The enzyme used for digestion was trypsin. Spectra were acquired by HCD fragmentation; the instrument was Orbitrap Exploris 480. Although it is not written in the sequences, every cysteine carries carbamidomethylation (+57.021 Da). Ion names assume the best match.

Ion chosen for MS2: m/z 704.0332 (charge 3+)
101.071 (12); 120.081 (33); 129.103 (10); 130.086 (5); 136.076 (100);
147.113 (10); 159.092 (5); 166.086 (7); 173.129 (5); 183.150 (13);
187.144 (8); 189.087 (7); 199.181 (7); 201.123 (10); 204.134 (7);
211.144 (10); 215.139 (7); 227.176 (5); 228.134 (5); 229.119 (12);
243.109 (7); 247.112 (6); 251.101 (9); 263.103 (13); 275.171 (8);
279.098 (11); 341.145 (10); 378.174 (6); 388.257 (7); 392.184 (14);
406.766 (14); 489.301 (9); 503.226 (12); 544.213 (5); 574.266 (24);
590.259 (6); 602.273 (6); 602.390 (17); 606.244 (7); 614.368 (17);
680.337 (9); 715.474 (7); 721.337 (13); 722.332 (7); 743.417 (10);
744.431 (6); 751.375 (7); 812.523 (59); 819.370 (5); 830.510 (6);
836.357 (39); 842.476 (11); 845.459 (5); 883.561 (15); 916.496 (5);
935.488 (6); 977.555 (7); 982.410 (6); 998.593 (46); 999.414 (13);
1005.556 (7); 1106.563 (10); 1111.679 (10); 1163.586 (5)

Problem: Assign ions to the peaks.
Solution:
* 147.113 = y1 +K
* 204.134 = y2 +G
* 275.171 = y3 +A
* 388.257 = y4 +I
* 489.301 = y5 +T
* 602.390 = y6 +L
* 715.474 = y7 +I
* 812.523 = y8 +P
* 406.766 = y8++
* 883.561 = y9 +A
* 998.593 = y10 +D
* 1111.679 = y11 +L
* 247.112 = b2 +VM[+15.9949]
* 503.226 = b4 +QQ
* 574.266 = b5 +A
* 721.337 = b6 +F
* 836.357 = b7 +D
* 999.414 = b8 +Y
* 129.103 = y1-H2O
* 130.086 = y1-NH3
* 982.410 = b8-NH3
* 183.150 = int PI-CO
* 187.144 = int LT-CO
* 199.181 = int IL-CO
* 201.123 = int LD-CO
* 211.144 = int PI
* 215.139 = int LT
* 227.176 = int IL
* 229.119 = int LD
* 251.101 = int DY-CO
* 263.103 = int FD
* 279.098 = int DY
* 392.184 = int DYL
* 101.071 = Q immonium
* 120.081 = F immonium
* 136.076 = Y immonium

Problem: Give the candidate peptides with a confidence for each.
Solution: VM[+15.9949]QQAFDYLDAPILTIAGK
Match probability: 0.99

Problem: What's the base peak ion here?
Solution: m/z 136.076 is due to Y immonium, that is, the immonium ion of tyrosine.

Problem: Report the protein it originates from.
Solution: Pyruvate dehydrogenase E1 component subunit beta (pdhB, Q1MH33, Rhizobium johnstonii), residues 414 to 432 (shared; other genes: 13).